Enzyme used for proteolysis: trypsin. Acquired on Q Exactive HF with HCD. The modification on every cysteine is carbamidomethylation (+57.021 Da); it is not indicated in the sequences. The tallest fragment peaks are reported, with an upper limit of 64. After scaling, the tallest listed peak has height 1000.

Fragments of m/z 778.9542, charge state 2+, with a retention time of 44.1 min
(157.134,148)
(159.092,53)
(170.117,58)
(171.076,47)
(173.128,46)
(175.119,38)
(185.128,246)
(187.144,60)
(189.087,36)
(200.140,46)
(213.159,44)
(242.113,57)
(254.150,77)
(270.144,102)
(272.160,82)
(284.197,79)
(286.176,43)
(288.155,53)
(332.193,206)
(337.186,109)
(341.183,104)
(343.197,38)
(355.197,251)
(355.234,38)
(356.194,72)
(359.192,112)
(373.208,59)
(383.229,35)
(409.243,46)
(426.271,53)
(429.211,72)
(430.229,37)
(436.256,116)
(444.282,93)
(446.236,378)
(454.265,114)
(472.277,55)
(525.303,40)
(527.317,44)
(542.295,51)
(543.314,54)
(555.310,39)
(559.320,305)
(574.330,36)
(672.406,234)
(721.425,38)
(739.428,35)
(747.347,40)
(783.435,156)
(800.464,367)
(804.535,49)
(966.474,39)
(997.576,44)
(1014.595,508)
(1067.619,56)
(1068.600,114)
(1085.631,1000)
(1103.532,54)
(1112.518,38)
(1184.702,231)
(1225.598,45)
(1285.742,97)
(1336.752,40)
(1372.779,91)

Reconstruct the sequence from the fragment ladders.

The precursor sits at m/z 778.9542 with charge 2+, so the neutral mass is 1555.894 Da.

y series, read from the C-terminus, beginning at water plus a proton (19.018):
y? 332.193: +313.175 = a gap (residues unknown)
y? 446.236: +114.043 = N
y? 559.320: +113.084 = L/I
y? 672.406: +113.086 = L/I
y? 800.464: +128.058 = Q
y? 1014.595: +214.131 = a gap (could be L/I + T, in either order)
y? 1085.631: +71.036 = A
y? 1184.702: +99.071 = V
y? 1285.742: +101.040 = T
y? 1372.779: +87.037 = S
Delta (MH+ - last y): 184.12 = a gap (could be A + L/I, in either order)

For the b series, read from the N-terminus and start from a proton (1.007):
b2 185.128: +184.121 = a gap (could be A + L/I, in either order)
b3 272.160: +87.032 = S
b4 373.208: +101.048 = T
b5 472.277: +99.069 = V
b6 543.314: +71.037 = A

Together the steps give (184.121 Da)STVA(214.131 Da)QLLN(313.175 Da), with each open stretch written as its mass. L stands for leucine or isoleucine, which have the same mass.

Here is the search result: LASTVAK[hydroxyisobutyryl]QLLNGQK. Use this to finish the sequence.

LA weighs 184.121, for the gap of 184.121.
K[hydroxyisobutyryl] weighs 214.132, for the gap of 214.131.
GQK weighs 313.175, for the gap of 313.175.
The whole peptide comes to 1555.893 Da, against 1555.894 measured.

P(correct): 90%
Ions assigned:
  1085.631 y9
  1014.595 y8
  446.236 y4
  800.464 y7
  559.320 y5
  355.197 b4-H2O
  185.128 b2
  672.406 y6
  1184.702 y10
  332.193 y3
  783.435 y7-NH3
  157.134 a2
  454.265 b5-H2O
  1068.600 y9-NH3
  359.192 int. ASTV
  270.144 int. STV-H2O
  1285.742 y11
  444.282 a5
  1372.779 y12
  272.160 b3
  254.150 b3-H2O
  429.211 y4-NH3
  373.208 b4
  472.277 b5
  543.314 b6
  288.155 int. STV
  542.295 y5-NH3
  171.076 int. ST-H2O
  527.317 int. AK[hydroxyisobutyryl]QL
  997.576 y8-NH3
  286.176 int. AK[hydroxyisobutyryl]
  525.303 b6-H2O
  343.197 int. K[hydroxyisobutyryl]Q
  355.234 int. QLL
  189.087 int. ST
  739.428 b7-H2O